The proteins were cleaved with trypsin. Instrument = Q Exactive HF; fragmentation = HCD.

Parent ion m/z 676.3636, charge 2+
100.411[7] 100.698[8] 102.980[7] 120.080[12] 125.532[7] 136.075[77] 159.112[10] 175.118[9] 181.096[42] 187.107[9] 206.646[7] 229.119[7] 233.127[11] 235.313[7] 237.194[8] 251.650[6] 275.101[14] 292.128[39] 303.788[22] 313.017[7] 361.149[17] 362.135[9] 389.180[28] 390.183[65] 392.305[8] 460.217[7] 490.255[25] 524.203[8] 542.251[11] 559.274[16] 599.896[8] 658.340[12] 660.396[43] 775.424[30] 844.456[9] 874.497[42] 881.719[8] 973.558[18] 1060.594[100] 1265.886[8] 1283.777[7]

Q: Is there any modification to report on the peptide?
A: Yes, specifically deamidation on N6.

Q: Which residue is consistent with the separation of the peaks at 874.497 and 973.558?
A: The interval measures 99.061 and matches valine (V), residue mass 99.068.

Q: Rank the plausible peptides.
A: {"YQSVVN(+0.98)GLTITR": "99%"}

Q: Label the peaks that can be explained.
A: 136.075 imm(Y), 159.112 int(SV-28), 175.118 y1, 187.107 int(SV), 275.101 b2-17, 292.128 b2, 361.149 b3-18, 362.135 b3-17, 460.217 b4-18, 559.274 b5-18, 660.396 y6, 775.424 y7, 874.497 y8, 973.558 y9, 1060.594 y10

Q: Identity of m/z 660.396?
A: It is y6 at m/z 660.396: the last 6 residues (GLTITR), charge 1+.

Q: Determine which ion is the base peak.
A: The ion y10 gives the peak at m/z 1060.594; it corresponds to the last 10 residues (SVVNGLTITR), charge 1+.